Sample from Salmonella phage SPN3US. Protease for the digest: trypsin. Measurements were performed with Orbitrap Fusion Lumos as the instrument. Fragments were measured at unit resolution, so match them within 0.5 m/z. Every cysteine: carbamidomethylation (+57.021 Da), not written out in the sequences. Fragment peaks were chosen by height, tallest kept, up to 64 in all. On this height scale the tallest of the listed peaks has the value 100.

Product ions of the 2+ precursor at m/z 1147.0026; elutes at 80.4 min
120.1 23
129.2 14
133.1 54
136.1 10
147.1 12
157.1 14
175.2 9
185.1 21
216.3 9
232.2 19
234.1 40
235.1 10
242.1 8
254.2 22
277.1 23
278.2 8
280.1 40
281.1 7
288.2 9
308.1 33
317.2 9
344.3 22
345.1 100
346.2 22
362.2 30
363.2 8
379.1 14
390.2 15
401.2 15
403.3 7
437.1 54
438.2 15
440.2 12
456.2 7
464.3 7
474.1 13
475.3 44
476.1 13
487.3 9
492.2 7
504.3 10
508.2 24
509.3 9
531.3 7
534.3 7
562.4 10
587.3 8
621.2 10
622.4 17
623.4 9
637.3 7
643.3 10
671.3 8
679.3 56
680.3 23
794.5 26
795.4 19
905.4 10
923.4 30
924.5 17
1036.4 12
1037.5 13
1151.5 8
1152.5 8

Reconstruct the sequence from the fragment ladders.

The precursor ion at m/z 1147.0026 carries charge 2+, so its neutral mass is 2291.991 Da.

Start at 19.018 (water plus a proton) and follow the y series from the C-terminus:
y1 147.1: +128.1 = K/Q
y2 234.1: +87.0 = S
y3 362.2: +128.1 = K/Q
y4 475.3: +113.1 = L/I
y5 622.4: +147.1 = F
y6 679.3: +56.9 = G
y7 794.5: +115.2 = D
y8 923.4: +128.9 = E
y9 1036.4: +113.0 = L/I
y10 1151.5: +115.1 = D
How far from the last y ion to MH+? 1141.5 = a stretch that the mass alone does not identify

b ions: N-terminus first, starting mass one proton (1.007):
b2 185.1: +184.1 = a gap consistent with A + L/I, or P + S
b3 345.1: +160.0 = C(+57.02)
b4 492.2: +147.1 = F
b5 621.2: +129.0 = E

Joining the ladders at b 621.2 and y 1151.5: 521.3 = a stretch that the mass alone does not identify

These singly charged ions give only part of the sequence: <gap 184.1>CFE<gap 521.3>DLEDGFL(K/Q)S(K/Q). Each L may be isoleucine.

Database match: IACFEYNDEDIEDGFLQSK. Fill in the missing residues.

184.1: IA, 184.121 by calculation
521.3: YNDE, 521.176 by calculation
The whole peptide comes to 2291.989 Da, against 2291.991 measured.

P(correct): 99%
Explained peaks: b3 (345.1), y6 (679.3), y4 (475.3), y2 (234.1), y3 (362.2), y8 (923.4), y7 (794.5), imm F (120.1), y6 13C (680.3), b2 (185.1), y5 (622.4), y8 13C (924.5), a2 (157.1), y4 13C (476.1), y9 (1036.4), y1 (147.1), imm Y (136.1), b5 (621.2), y8-H2O (905.4), y5 13C (623.4), a3 (317.2), y3 13C (363.2), y10 (1151.5), b4 (492.2), a4 (464.3)